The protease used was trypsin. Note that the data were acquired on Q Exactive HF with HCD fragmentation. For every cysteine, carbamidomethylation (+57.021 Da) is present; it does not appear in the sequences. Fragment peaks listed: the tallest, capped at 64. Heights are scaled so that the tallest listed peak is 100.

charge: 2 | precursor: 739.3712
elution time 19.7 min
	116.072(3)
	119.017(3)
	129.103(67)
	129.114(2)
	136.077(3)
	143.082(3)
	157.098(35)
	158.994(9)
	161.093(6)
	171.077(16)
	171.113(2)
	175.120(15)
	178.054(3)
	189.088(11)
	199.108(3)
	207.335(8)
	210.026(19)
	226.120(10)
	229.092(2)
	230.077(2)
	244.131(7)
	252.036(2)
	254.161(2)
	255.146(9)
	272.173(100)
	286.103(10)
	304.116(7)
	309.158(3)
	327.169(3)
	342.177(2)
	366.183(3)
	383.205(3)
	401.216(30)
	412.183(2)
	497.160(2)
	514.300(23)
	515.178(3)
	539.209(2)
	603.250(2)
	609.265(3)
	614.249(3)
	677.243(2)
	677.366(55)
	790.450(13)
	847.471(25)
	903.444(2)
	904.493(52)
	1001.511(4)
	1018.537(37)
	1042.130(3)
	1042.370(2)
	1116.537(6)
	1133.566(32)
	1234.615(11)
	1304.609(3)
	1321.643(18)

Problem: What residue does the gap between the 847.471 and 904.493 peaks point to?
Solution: It works out to 57.022, which fits glycine (G) (residue mass 57.021).

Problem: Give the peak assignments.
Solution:
y(1) 175.120
y(2) 272.173
y(3) 401.216
y(4) 514.300
y(5) 677.366
y(6) 790.450
y(7) 847.471
y(8) 904.493
y(9) 1018.537
y(10) 1133.566
y(11) 1234.615
y(12) 1321.643
b(2) 157.098
b(3) 244.131
y(2)-H2O 254.161
y(2)-NH3 255.146
y(3)-H2O 383.205
y(9)-NH3 1001.511
y(10)-NH3 1116.537
y(12)-NH3 1304.609
b(3)-H2O 226.120
b(4)-H2O 327.169
b(7)-NH3 614.249
a(2) 129.103
internal ST-CO 161.093
internal ST-H2O 171.077
internal GL 171.113
internal ST 189.088
internal NGG 229.092
internal DN 230.077
internal STD-H2O 286.103
internal STD 304.116
internal NGGL 342.177
R immonium 129.114
Y immonium 136.077

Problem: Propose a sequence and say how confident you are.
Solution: GVSTDNGGLYIEPR 99%

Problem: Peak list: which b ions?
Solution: b2 and b3.

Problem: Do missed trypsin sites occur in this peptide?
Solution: None.